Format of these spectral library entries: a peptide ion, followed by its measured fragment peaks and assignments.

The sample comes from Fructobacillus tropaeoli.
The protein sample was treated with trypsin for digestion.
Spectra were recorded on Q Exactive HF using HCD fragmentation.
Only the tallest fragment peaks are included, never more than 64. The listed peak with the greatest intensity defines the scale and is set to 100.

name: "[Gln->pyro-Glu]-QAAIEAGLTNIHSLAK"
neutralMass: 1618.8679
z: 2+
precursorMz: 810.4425
mzs: [55.055, 56.050, 69.071, 70.066, 72.081, 74.061, 84.045, 84.081, 86.097, 87.056, 101.071, 102.055, 110.071, 120.081, 129.102, 130.086, 136.076, 147.113, 155.082, 157.134, 169.098, 171.113, 173.092, 173.129, 175.119, 185.128, 191.118, 200.139, 201.087, 201.123, 212.143, 212.167, 215.139, 218.150, 219.114, 226.119, 227.176, 235.145, 242.150, 243.133, 254.113, 258.109, 272.169, 303.715, 303.757, 314.171, 331.233, 339.155, 339.202, 343.199, 367.198, 409.220, 418.267, 430.241, 457.193, 496.240, 537.314, 549.272, 555.326, 567.277, 624.298, 668.411, 782.449]
intensities: [1, 1, 3, 6, 13, 1, 2, 3, 100, 1, 2, 4, 2, 3, 5, 3, 17, 9, 1, 9, 1, 1, 1, 1, 2, 4, 2, 1, 2, 1, 1, 11, 2, 6, 1, 2, 1, 1, 2, 11, 3, 2, 1, 2, 1, 6, 3, 1, 35, 1, 26, 2, 7, 1, 2, 10, 1, 1, 6, 3, 3, 1, 1]
ion: [null, null, null, null, null, "Imm-T", "a1", "Imm-K-NH3", "Imm-L/I", "Imm-N", "Imm-Q", "Imm-E", "Imm-H", null, "y1-H2O", "y1-NH3", null, "y1", "a2", "internal-AI-CO", null, "internal-GL", "internal-EA-CO", null, null, "internal-AI", null, "y2-H2O", "internal-EA", "y2-NH3", null, null, "internal-LT", "y2", null, "a3", null, null, "internal-AGL", "internal-IE", "b3", "internal-EAG", null, null, null, "internal-AIE", "y3", null, "a4", "internal-AGLT", "b4", "internal-HSLA", "y4", null, null, "b5", "y5-H2O", "b6-H2O", "y5", "b6", "b7", "y6", "y7"]
Estimated confidence: 99%

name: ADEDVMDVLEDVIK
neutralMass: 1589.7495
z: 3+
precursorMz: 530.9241
mzs: [55.055, 56.050, 61.011, 70.066, 72.078, 72.081, 84.045, 84.081, 86.097, 88.040, 102.055, 104.053, 104.061, 120.081, 129.102, 130.086, 141.066, 147.113, 159.077, 171.113, 185.165, 187.072, 187.108, 199.072, 213.158, 215.103, 215.140, 217.083, 227.066, 241.117, 242.185, 243.134, 245.076, 247.075, 260.197, 286.140, 298.139, 303.741, 316.114, 326.133, 328.187, 344.145, 346.143, 358.161, 359.265, 360.103, 397.170, 401.166, 413.131, 429.234, 431.138, 441.155, 457.227, 459.172, 461.170, 474.289, 484.205, 485.190, 502.212, 512.199, 585.329, 603.335, 714.849, 716.417]
intensities: [8, 16, 5, 2, 1, 100, 2, 5, 67, 11, 5, 34, 2, 2, 6, 4, 7, 14, 6, 1, 5, 12, 16, 1, 2, 9, 4, 2, 4, 2, 1, 4, 18, 7, 11, 3, 3, 5, 3, 5, 2, 13, 4, 11, 4, 8, 2, 2, 3, 6, 16, 1, 8, 3, 2, 7, 2, 2, 5, 2, 2, 14, 1, 11]
ion: [null, null, null, null, null, "Imm-V", "Imm-E-H2O", "Imm-K-NH3", "Imm-L/I", "Imm-D", "Imm-E", "Imm-M", null, null, "y1-H2O", "y1-NH3", null, "y1", "a2", null, "internal-VL-CO", "b2", "internal-DV-CO", null, "internal-VL", "internal-DV", "internal-LE-CO", "internal-DE-CO", "internal-DE-H2O", null, "y2-H2O", "internal-LE", "internal-DE", "internal-MD", "y2", null, null, null, "b3", "internal-EDV-H2O", "internal-DVL", "internal-EDV", "internal-DVM", "internal-LED", "y3", "internal-DED", null, null, "b4-H2O", null, "b4", null, "internal-DVLE", "internal-DEDV", "internal-DVMD", "y4", null, null, null, "b5-H2O", "y5-H2O", "y5", null, "y6"]
Estimated confidence: 99%